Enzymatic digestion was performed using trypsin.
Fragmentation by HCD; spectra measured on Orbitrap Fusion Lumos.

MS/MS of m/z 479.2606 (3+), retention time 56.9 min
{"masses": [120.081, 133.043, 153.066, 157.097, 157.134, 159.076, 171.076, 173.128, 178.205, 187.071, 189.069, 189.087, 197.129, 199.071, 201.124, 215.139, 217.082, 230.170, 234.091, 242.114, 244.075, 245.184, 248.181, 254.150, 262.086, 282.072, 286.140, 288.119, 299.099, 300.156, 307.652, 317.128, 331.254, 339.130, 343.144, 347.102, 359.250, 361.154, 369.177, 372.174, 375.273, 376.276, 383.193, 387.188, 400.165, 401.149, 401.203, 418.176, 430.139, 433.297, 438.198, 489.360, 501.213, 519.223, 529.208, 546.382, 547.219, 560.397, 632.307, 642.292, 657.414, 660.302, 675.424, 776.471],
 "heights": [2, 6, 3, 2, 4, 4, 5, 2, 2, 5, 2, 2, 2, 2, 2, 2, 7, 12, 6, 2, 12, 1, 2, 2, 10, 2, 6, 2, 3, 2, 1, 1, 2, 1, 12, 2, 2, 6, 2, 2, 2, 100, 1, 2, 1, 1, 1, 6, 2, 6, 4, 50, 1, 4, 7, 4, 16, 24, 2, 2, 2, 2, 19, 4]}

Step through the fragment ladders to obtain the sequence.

From precursor m/z 479.2606 and charge 3+, the neutral mass comes to 1434.760 Da.

y ions in order from the C-terminus, measured from water plus a proton (19.018):
y1 376.276: +357.258 = K(+229.16)
y2 489.360: +113.084 = L/I
y3 560.397: +71.037 = A
y4 675.424: +115.027 = D
y5 776.471: +101.047 = T
How far from the last y ion to MH+? 659.30 = a gap (residues unknown)

With a proton (1.007) as the starting point, the b ladder from the N-terminus reads:
b2 262.086: +261.079 = a gap, perhaps C(+57.02) + T, or M(+15.99) + N
b3 361.154: +99.068 = V
b4 418.176: +57.022 = G
b5 547.219: +129.043 = E
b6 660.302: +113.083 = L/I

Result: <261.079>VGELTDALK(tmt), incomplete where a mass is shown. Any L could be I.

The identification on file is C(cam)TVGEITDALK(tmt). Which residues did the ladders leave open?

C(cam)T weighs 261.078, for the gap of 261.079.
Peptide mass: 1434.759 Da (calculated).

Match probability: 99%
Peak labels: 376.276 -> y1, 489.360 -> y2, 560.397 -> y3, 675.424 -> y4, 547.219 -> b5, 230.170 -> whole tag, 244.075 -> b2-H2O, 343.144 -> b3-H2O, 262.086 -> b2, 217.082 -> int(TD), 529.208 -> b5-H2O, 361.154 -> b3, 418.176 -> b4, 286.140 -> int(VGE), 133.043 -> a1, 234.091 -> a2, 187.071 -> int(GE), 519.223 -> a5, 159.076 -> int(GE-CO), 776.471 -> y5, 387.188 -> int(TVGE), 197.129 -> int(IT-H2O), 359.250 -> y1-NH3, 288.119 -> int(TDA), 660.302 -> b6, 642.292 -> b6-H2O, 173.128 -> int(TV-CO), 300.156 -> int(GEI), 199.071 -> int(TD-H2O), 215.139 -> int(IT), 189.087 -> int(TD-CO), 201.124 -> int(TV), 157.097 -> int(VG), 632.307 -> a6, 657.414 -> y4-H2O, 400.165 -> b4-H2O, 401.203 -> int(GEIT), 245.184 -> y2++